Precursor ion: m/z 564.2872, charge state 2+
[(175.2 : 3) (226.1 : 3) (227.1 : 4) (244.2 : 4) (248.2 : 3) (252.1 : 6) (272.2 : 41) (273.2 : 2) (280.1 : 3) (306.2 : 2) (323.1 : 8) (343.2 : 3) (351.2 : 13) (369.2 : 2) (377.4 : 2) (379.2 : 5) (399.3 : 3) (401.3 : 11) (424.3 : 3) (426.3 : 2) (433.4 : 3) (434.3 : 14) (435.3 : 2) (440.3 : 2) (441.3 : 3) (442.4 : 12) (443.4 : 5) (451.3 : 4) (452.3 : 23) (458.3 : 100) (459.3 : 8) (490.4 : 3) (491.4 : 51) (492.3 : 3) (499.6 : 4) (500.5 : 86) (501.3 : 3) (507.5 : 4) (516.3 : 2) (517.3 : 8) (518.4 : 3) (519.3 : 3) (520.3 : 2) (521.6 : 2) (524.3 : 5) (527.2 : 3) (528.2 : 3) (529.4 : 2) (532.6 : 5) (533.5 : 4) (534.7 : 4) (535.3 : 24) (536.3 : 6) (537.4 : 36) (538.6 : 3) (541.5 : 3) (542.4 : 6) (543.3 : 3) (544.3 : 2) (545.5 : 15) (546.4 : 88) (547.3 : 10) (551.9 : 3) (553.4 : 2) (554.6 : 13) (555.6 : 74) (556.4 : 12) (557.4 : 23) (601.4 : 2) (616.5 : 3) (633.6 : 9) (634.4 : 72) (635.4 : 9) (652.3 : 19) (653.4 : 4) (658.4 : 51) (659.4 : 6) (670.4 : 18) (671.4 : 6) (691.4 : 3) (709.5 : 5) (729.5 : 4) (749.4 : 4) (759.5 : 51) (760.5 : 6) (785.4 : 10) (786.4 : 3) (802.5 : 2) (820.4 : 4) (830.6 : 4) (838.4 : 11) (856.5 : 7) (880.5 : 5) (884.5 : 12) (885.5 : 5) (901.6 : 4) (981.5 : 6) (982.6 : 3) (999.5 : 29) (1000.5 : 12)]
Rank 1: EPAATTVGEPR (very high)
Mods: none
Formula: C47H78N14O18
Error: -1.8 ppm
Intensity explained: 44%
Bonds covered: 9 of 10
Protein: Small ribosomal subunit protein eS8 (rps8e, A0A558GDU6)
Protein's organism: Haloferax volcanii
Measured neutral mass: 1126.560 Da
Residues the ladder does not order: E1-P2
What each peak is:
y4: 458.3
prec-H2O 2+: 555.6
y7: 759.5
y6: 658.4
y2: 272.2
b5-H2O: 452.3
y5: 557.4
b7-H2O: 652.3
b7: 670.4
b4-H2O: 351.2
y9-NH3: 884.5
y9-H2O 2+: 442.4
b9-H2O: 838.4
y3: 401.3
y4 iso1: 459.3
b9: 856.5
b7 iso1: 671.4
y6 iso1: 659.4
y10-NH3: 981.5
y7 iso1: 760.5
b8-H2O: 709.5
y9-NH3 iso1: 885.5
y8: 830.6
b7-H2O iso1: 653.4
b2: 227.1
y9: 901.6
y10-NH3 iso1: 982.6
b3-H2O: 280.1
y1: 175.2
b6-H2O: 553.4
y4-H2O: 440.3
b4: 369.2

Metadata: The biological source of the sample is Haloferax volcanii. The enzyme used for digestion was trypsin. Spectra were acquired by CID fragmentation; the instrument was LTQ Orbitrap Velos. The fragment scans are low resolution (about ±0.5 m/z).